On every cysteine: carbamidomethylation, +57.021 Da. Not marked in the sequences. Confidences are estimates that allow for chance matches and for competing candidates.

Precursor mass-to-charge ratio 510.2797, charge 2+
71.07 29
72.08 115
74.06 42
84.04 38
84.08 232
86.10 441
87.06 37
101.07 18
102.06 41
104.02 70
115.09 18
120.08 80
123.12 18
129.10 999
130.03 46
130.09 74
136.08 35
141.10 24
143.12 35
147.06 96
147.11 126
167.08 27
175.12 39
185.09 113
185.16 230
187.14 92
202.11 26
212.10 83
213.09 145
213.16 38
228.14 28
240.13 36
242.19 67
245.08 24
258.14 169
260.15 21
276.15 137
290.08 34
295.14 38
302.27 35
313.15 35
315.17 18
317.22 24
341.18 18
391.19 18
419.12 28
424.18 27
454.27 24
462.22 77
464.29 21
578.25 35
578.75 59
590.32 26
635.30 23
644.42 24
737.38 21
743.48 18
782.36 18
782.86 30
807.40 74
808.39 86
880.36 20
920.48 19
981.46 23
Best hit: VINDNFGIK
Chance of being right: 99%
Calculated monoisotopic mass: 1018.5447 Da; Mass error: +0.1 ppm; Explained intensity: 54%; Bonds covered: 5 of 8; Species: Ectocarpus siliculosus; Observed mass: 1018.545 Da
Labelled peaks: [(72.08, "imm V"), (84.08, "imm K-17"), (86.10, "imm L/I"), (87.06, "imm N"), (120.08, "imm F"), (129.10, "y1-18"), (130.09, "y1-17"), (147.11, "y1"), (185.16, "a2"), (213.16, "b2"), (242.19, "y2-18"), (317.22, "y3"), (464.29, "y4"), (807.40, "y7"), (920.48, "y8")]

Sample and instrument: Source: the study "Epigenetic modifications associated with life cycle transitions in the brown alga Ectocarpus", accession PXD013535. The material is from Ectocarpus siliculosus. Experimental condition: strain: Ec32; material: histones from isolated nuclei; extract: acid-extracted histones, SDS-PAGE gel band, protease digest. The protease used was trypsin. The instrument was Q Exactive HF-X, and the fragmentation method was HCD.